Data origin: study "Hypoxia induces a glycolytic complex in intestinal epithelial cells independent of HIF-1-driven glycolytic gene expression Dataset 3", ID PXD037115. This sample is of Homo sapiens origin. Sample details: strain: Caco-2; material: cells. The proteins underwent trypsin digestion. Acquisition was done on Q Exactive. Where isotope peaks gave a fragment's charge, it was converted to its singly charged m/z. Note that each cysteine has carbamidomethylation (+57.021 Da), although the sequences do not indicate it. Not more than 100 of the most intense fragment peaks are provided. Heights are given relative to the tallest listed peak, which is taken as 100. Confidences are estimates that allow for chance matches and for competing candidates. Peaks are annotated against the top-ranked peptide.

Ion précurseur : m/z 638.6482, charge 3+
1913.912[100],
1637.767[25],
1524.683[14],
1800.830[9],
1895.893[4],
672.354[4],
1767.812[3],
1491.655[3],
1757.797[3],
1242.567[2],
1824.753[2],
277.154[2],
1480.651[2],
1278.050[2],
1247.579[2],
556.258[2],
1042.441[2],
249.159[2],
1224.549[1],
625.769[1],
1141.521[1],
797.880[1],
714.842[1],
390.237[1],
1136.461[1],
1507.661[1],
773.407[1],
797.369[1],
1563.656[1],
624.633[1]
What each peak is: y6 672.354 | y7 773.407 | y14 1524.683 | y15 1637.767 | y16 1800.830 | b2 277.154 | b3 390.237 | b9 1042.441 | b10 1141.521 | b11 1242.567 | b16 1767.812 | b11-18 1224.549 | b14-18 1507.661 | a2 249.159 | parent 1913.912
Proposed peptides: {"LYIGNLNESVTPADLEK, carrying a potassium ion in place of a proton (+37.956 Da) at an undetermined site": "40%"}